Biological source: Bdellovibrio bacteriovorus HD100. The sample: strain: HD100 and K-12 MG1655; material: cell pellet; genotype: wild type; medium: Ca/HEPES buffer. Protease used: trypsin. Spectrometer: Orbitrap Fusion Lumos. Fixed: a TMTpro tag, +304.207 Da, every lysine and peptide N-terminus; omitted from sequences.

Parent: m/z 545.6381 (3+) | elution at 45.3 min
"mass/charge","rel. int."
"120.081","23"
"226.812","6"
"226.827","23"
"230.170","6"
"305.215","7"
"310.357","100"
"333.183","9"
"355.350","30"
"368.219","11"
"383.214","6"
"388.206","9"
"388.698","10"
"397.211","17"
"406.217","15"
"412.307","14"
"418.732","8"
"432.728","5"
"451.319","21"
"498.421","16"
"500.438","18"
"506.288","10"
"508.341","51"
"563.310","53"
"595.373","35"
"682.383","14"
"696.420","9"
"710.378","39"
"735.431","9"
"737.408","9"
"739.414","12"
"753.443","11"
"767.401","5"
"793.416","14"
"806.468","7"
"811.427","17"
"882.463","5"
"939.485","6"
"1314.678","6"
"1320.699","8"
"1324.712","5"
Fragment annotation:
451.319  y1
508.341  y2
595.373  y3
696.420  y4
753.443  y5
506.288  b2
563.310  b3
710.378  b4
811.427  b5
882.463  b6
939.485  b7
735.431  y5-H2O
368.219  y5-H2O++
806.468  y6-H2O
793.416  b5-H2O
682.383  a4
120.081  immonium F
305.215  whole tag
Ranking: {"SNGFTAGTSGK": 0.99}
Elemental formula: C58[13C]14H117N15[15N]4O23; Calculated monoisotopic mass: 1633.8921 Da; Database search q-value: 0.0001; Neutral mass: 1633.892 Da